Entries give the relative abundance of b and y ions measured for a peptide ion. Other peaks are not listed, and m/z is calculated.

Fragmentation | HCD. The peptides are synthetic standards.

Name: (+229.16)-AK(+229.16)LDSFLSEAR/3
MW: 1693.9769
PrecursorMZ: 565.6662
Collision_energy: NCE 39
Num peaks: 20
175.119 53 y1
246.156 43 y2
301.207 8 b1
329.736 14 b2^2
375.199 2 y3
386.278 7 b3^2
443.792 100 b4^2
462.231 8 y4
487.308 24 b5^2
560.842 53 b6^2
575.315 9 y5
617.384 30 b7^2
660.900 27 b8^2
697.896 9 y10^2
722.383 4 y6
725.421 30 b9^2
760.940 15 b10^2
809.415 44 y7
924.442 7 y8
1037.526 5 y9

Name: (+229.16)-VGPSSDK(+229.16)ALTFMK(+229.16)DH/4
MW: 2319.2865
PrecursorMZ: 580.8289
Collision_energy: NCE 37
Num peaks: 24
156.077 100 y1
271.104 20 y2
314.684 7 y3^2
329.239 16 b1
380.205 17 y4^2
386.260 26 b2
453.739 11 y5^2
504.263 6 y6^2
516.971 3 y9^3
565.335 43 b7^2
570.345 12 b4
600.853 68 b8^2
628.362 20 y3
657.395 31 b9^2
664.692 7 y14^3
684.071 18 b13^3
707.919 20 b10^2
722.413 66 b14^3
759.402 19 y4
772.404 19 b6
781.453 8 b11^2
906.471 13 y5
919.498 9 y12^2
1007.518 10 y6

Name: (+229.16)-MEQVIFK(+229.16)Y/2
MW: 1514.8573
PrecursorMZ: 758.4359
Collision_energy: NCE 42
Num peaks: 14
182.081 2 y1
361.211 28 b1
490.253 47 b2
539.339 32 y2
618.312 100 b3
667.899 5 b7^2
686.407 43 y3
717.380 85 b4
799.492 28 y4
830.464 48 b5
898.560 12 y5
977.533 19 b6
1026.619 7 y6
1155.661 6 y7

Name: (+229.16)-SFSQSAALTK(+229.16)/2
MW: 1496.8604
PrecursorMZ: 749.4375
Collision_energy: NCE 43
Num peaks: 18
317.202 100 b1
376.276 74 y1
464.271 40 b2
477.323 57 y2
551.303 32 b3
590.407 27 y3
661.445 22 y4
679.361 31 b4
732.482 13 y5
766.393 36 b5
819.514 13 y6
837.430 42 b6
908.468 40 b7
947.572 3 y7
1021.552 14 b8
1034.604 7 y8
1122.599 4 b9
1181.673 3 y9